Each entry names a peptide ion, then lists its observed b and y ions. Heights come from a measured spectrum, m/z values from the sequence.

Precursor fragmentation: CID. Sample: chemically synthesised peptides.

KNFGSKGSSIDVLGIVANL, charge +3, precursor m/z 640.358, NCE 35
246.1448	9 y2
317.1819	5 y3
416.2504	17 y4
503.7694	2 b10²⁺
561.2829	2 b11²⁺
586.3559	3 y6
610.8171	8 b12²⁺
667.3591	13 b13²⁺
695.8699	10 b14²⁺
699.4399	2 y7
752.4119	80 b15²⁺
801.9461	79 b16²⁺
837.4647	84 b17²⁺
838.9645	12 y17²⁺
893.4476	13 b9
894.4861	100 b18²⁺
895.9860	61 y18²⁺

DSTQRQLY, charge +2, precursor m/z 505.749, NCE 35
182.0812	43 y1
203.0663	3 b2
295.1652	16 y2
358.6697	4 b6²⁺
404.7192	27 y6²⁺
415.2118	100 b7²⁺
423.2238	6 y3
432.1725	3 b4
448.2352	5 y7²⁺
579.3250	13 y4
588.2736	8 b5
707.3835	9 y5
716.3322	25 b6
808.4312	6 y6
829.4163	100 b7

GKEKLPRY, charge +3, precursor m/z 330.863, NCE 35
182.0812	3 y1
186.1237	9 b2
218.1212	23 y3²⁺
222.1343	3 b4²⁺
274.6632	18 y4²⁺
278.6763	70 b5²⁺
315.1663	6 b3
338.1823	4 y2
338.7107	1 y5²⁺
403.2320	22 y6²⁺
405.2532	3 b7²⁺
435.2350	100 y3
443.2613	16 b4
467.2794	2 y7²⁺
548.3191	6 y4
556.3453	3 b5

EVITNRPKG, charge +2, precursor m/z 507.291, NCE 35
229.1183	36 b2
301.1870	11 y3
336.6930	25 y6²⁺
342.2024	7 b3
393.2350	100 y7²⁺
405.7271	7 b7²⁺
443.2500	21 b4
457.2881	14 y4
571.3311	32 y5
672.3787	93 y6
713.3940	14 b6
785.4628	57 y7

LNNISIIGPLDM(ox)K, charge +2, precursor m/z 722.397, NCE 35
228.1343	7 b2
294.1482	8 y2
338.6703	1 y6²⁺
342.1772	15 b3
395.2124	2 y7²⁺
409.1751	7 y3
455.2613	16 b4
495.2704	2 y9²⁺
522.2592	3 y4
542.2933	6 b5
551.8124	2 y10²⁺
608.8339	7 y11²⁺
619.3120	27 y5
655.3774	19 b6
665.8554	13 y12²⁺
676.3334	100 y6
768.4614	23 b7
789.4175	50 y7
825.4828	9 b8
902.5016	13 y8
989.5336	77 y9
1035.6198	4 b10
1102.6177	7 y10
1150.6466	8 b11
1216.6606	5 y11
1297.6820	9 b12

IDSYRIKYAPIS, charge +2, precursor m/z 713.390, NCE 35
229.1183	7 b2
316.1503	35 b3
374.7030	1 b6²⁺
387.2238	8 y4
396.2367	2 y7²⁺
474.2873	1 y8²⁺
479.2137	2 b4
520.2822	4 b8²⁺
550.2871	6 y5
555.8190	9 y9²⁺
599.3350	83 y10²⁺
604.3271	20 b10²⁺
635.3148	12 b5
656.8484	21 y11²⁺
660.8691	100 b11²⁺
678.3821	14 y6
748.3988	14 b6
791.4662	2 y7
876.4938	31 b7
947.5673	3 y8
1039.5571	22 b8
1110.6306	90 y9
1197.6626	2 y10
1207.6470	8 b10

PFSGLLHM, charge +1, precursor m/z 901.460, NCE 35
287.1172	10 y2
332.1605	3 b3
389.1819	2 b4
400.2013	11 y3
502.2660	14 b5
513.2853	1 y4
570.3068	7 y5
615.3501	38 b6
657.3389	19 y6
752.4090	100 b7
804.4073	2 y7